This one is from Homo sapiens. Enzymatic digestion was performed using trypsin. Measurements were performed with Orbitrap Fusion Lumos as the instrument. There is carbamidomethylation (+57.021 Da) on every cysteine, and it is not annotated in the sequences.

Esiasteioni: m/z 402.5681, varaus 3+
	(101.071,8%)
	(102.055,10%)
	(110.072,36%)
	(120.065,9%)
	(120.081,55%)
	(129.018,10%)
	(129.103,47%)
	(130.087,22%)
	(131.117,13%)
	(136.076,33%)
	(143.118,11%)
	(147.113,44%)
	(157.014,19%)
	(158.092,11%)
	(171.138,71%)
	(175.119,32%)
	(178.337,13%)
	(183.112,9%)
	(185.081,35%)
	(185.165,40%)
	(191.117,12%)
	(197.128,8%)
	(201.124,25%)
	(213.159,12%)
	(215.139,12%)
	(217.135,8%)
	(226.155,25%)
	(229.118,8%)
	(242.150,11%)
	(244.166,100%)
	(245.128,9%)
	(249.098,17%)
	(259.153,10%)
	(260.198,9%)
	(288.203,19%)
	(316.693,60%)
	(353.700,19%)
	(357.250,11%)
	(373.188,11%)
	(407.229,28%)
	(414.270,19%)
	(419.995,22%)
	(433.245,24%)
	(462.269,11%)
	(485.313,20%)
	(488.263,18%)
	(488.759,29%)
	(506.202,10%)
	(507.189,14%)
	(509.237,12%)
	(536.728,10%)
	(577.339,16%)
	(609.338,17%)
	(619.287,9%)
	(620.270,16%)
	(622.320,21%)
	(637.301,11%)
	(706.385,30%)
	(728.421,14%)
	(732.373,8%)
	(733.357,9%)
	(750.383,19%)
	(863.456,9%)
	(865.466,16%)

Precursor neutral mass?
It is 1204.682 Da, since (m/z − 1.00728) × 3 gives that value.

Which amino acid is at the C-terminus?
Lysine, i.e. K.

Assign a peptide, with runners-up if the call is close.
- VLQHEELLPK (99%)

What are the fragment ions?
101.071 [imm(Q)]; 102.055 [imm(E)]; 110.072 [imm(H)]; 129.103 [y1-H2O]; 130.087 [y1-NH3]; 147.113 [y1]; 185.165 [a2]; 213.159 [b2]; 226.155 [y2-H2O]; 244.166 [y2]; 357.250 [y3]; 433.245 [y7++]; 488.263 [y8-H2O++]; 488.759 [y8-NH3++]; 509.237 [internal HEEL]; 728.421 [y6]

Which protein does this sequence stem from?
Sperm-associated microtubule inner protein 5 (SPMIP5, Q8WW14), residues 170 to 179.